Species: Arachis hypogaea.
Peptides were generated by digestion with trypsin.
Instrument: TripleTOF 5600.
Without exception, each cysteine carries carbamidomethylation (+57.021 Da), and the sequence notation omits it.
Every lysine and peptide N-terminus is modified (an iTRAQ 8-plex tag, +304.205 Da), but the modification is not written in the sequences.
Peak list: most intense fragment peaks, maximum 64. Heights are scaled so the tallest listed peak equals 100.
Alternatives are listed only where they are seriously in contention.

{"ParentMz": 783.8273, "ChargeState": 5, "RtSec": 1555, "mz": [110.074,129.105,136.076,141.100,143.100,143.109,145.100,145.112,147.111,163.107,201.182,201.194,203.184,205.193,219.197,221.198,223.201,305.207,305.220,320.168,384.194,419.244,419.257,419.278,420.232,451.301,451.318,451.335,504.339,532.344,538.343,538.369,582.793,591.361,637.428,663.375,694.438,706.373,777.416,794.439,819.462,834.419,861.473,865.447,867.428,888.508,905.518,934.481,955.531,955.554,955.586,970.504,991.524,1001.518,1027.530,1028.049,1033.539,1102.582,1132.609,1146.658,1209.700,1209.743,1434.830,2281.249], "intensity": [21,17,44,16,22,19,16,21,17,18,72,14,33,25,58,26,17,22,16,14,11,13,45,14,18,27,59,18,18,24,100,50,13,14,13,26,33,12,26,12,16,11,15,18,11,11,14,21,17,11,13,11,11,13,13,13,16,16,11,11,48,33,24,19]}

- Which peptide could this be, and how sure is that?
  #1 NLMNKPQGTETSSGLNYTSGSAIGGFGVSK	firm, 99%

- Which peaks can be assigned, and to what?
  immonium Y: 136.076
b1: 419.257
y1: 451.318
a2: 504.339
b2: 532.344
y2: 538.343
y3: 637.428
b3: 663.375
y4: 694.438
b4: 777.416
b10++: 861.473
b12++: 955.531
y7: 955.554
b14++: 1027.530
b16-NH3++: 1132.609
y10-NH3: 1209.700
b5: 1209.743
b7: 1434.830
b16: 2281.249

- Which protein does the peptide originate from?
  2-alkenal reductase (NADP(+)-dependent) (Ahy_B09g095472, A0A444XES3), residues 58 to 87.

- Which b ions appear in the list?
  b1, b2, b3, b4, b5, b7, b10, b12, b14 and b16.

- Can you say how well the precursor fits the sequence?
  The calculated m/z is 783.8195, so the error is +9.9 ppm.